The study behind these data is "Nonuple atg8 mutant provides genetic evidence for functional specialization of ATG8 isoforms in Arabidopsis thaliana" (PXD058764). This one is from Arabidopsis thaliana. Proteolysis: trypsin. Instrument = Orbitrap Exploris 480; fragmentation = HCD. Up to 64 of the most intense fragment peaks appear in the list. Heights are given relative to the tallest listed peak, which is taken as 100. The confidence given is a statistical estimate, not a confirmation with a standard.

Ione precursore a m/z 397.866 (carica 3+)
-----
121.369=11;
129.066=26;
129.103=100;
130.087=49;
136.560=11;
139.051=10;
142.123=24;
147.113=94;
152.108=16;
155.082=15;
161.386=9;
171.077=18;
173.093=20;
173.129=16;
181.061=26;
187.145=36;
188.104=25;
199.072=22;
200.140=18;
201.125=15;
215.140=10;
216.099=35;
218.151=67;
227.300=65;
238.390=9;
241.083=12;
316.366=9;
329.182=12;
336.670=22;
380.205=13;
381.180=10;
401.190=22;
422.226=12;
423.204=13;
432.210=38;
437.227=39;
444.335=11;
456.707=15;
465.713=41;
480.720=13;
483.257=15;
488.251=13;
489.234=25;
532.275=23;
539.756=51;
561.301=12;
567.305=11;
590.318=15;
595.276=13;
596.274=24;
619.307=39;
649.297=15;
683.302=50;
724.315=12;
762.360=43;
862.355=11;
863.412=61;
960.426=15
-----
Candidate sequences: {"LTNTGDKDEAK": "99%"}
Formula: C48H82N14O21; Calculated monoisotopic mass: 1190.5779 Da; Intensity explained: 46%; Precursor neutral mass: 1190.576 Da; Residues the ladder does not order: G5-D6, K7-D8
Fragment ions:
m/z 147.11: y1
m/z 218.15: y2
m/z 590.32: y5
m/z 762.36: y7
m/z 863.41: y8
m/z 432.21: y8^2+
m/z 489.23: y9^2+
m/z 539.76: y10^2+
m/z 215.14: b2
m/z 329.18: b3
m/z 423.20: b8^2+
m/z 129.10: y1-18
m/z 130.09: y1-17
m/z 200.14: y2-18
m/z 201.13: y2-17
m/z 960.43: y9-17
m/z 480.72: y9-17^2+
m/z 187.15: a2